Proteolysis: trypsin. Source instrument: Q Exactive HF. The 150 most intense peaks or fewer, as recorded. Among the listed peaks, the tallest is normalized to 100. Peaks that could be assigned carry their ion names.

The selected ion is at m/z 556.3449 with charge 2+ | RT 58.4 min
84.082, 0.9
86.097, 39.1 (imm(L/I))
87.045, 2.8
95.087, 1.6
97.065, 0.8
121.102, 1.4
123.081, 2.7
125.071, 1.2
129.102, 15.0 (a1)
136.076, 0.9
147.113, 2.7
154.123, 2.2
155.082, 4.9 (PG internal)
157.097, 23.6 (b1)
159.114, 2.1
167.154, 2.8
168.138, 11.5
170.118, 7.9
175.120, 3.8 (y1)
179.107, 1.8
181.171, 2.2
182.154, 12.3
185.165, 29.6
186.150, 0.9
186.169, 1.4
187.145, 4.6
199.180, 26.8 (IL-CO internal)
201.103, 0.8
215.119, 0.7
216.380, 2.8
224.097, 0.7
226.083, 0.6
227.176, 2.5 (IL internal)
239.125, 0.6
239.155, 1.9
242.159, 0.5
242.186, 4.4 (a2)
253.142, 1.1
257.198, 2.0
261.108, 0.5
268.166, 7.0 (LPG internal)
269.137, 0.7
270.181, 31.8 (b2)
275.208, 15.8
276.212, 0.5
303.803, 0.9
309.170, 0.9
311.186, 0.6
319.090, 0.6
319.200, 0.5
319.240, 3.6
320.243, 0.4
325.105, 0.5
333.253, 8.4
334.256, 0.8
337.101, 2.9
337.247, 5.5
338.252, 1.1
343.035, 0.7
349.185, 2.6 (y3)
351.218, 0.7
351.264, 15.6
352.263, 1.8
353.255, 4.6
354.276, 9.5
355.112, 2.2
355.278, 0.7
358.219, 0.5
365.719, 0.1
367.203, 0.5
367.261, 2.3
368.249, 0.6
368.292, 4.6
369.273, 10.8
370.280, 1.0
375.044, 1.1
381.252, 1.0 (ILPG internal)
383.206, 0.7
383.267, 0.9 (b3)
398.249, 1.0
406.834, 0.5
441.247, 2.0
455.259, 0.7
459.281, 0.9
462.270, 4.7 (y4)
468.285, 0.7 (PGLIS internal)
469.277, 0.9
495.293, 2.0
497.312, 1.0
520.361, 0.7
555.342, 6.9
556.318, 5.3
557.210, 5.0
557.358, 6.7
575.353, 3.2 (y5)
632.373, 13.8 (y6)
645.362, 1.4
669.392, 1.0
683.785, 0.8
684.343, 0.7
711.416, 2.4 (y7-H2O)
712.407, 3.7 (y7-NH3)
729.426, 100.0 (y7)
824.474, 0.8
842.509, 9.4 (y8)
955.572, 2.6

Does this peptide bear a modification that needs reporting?
Yes. Modification(s): carbamylation on the N-terminus.

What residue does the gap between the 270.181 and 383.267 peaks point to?
The gap amounts to 113.086; the matching residue is leucine or isoleucine (L/I) at residue mass 113.084.

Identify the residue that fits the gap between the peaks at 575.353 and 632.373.
The residue mass of glycine (G) is 57.021, which matches the gap of 57.020.

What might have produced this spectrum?
(+43.01)-LILPGLISSR (90%)